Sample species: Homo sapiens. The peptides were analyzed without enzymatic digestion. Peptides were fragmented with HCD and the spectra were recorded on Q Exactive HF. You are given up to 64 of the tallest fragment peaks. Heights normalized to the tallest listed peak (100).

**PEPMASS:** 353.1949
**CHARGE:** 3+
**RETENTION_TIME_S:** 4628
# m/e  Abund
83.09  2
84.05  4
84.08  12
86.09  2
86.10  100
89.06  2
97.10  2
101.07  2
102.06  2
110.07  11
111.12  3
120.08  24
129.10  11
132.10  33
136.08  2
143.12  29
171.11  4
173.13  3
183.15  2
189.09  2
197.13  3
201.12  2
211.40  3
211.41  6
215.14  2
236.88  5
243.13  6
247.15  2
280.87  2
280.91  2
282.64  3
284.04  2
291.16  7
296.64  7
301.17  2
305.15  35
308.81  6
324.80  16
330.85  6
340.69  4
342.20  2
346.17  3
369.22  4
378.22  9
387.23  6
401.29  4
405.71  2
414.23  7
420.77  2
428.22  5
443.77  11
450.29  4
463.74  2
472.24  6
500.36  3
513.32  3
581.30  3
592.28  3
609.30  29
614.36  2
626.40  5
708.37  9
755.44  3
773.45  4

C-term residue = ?
Leucine or isoleucine, symbol L/I.

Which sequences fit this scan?
KEDVHVFAL [99%]

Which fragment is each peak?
{"immonium E-H2O": 84.05, "immonium K-NH3": 84.08, "immonium L/I": 86.10, "immonium E": 102.06, "immonium H": 110.07, "immonium F": 120.08, "y1": 132.10, "internal-VF": 247.15, "b5-NH3++": 296.64, "b5++": 305.15, "b6-NH3++": 346.17, "b7++": 428.22, "b8++": 463.74, "b4": 472.24, "a5": 581.30, "b5-NH3": 592.28, "b5": 609.30, "b6": 708.37}

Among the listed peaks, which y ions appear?
y1.